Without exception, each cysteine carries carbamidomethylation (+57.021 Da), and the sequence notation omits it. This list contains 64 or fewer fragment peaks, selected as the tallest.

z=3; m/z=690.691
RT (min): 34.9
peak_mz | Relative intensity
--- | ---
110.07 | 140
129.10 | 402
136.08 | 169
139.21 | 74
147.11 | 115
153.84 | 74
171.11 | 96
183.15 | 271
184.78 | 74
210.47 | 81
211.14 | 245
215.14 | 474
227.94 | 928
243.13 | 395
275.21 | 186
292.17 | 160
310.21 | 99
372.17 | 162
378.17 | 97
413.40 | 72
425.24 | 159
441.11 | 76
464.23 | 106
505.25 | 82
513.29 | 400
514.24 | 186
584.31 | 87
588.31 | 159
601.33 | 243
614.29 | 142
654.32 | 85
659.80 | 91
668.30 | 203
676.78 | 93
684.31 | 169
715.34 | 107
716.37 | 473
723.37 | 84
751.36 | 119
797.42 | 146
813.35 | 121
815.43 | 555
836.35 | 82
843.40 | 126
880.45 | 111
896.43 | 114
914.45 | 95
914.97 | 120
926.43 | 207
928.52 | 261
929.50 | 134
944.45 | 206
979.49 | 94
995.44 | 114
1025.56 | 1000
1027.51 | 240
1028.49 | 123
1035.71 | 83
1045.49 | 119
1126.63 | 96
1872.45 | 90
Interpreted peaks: immonium H 110.07; y1-H2O 129.10; immonium Y 136.08; y1 147.11; internal-PL-CO 183.15; internal-PL 211.14; a2 215.14; b2 243.13; y2 275.21; internal-YK 292.17; internal-AYH 372.17; internal-VDY 378.17; internal-PLVD 425.24; y8²⁺ 513.29; b9-H2O²⁺ 514.24; y4-NH3 584.31; internal-PLVDY 588.31; y4 601.33; b5 614.29; b6 715.34; y5 716.37; y13²⁺ 797.42; y6 815.43; b7 843.40; y15²⁺ 914.45; b8-H2O 926.43; y7 928.52; b8 944.45; y8 1025.56; b9 1045.49; y9 1126.63
Ranked matches: {"LEAYHTQTTPLVDYYKK": "99%"}
Modifications: none; Chemical formula: C96H144N22O29; Calculated monoisotopic mass: 2069.0470 Da; Intensity explained: 65%; Bonds covered: 13 of 16; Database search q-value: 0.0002; Protein match: Adenylate kinase 2, mitochondrial (AK2, G5B5K5); Taxon: Heterocephalus glaber; Neutral mass: 2069.051 Da; Residues the ladder does not order: L1-E2, A3-Y4

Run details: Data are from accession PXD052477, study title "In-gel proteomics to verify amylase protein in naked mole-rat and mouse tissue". Species listed for the study: Mus musculus and Heterocephalus glaber. The study asks how naked mole-rat hearts handle glycogen under anoxia and whether amylase protein is present in naked mole-rat and mouse organs. Heart, liver and brain homogenates from both species were separated by SDS-PAGE, and bands in the expected amylase size ranges were excised and analysed by proteomics to verify amylase. Sample conditions: extract: in-gel tryptic digest. The proteins underwent trypsin digestion. The instrument in this experiment was Orbitrap Exploris 480; ions were fragmented by HCD.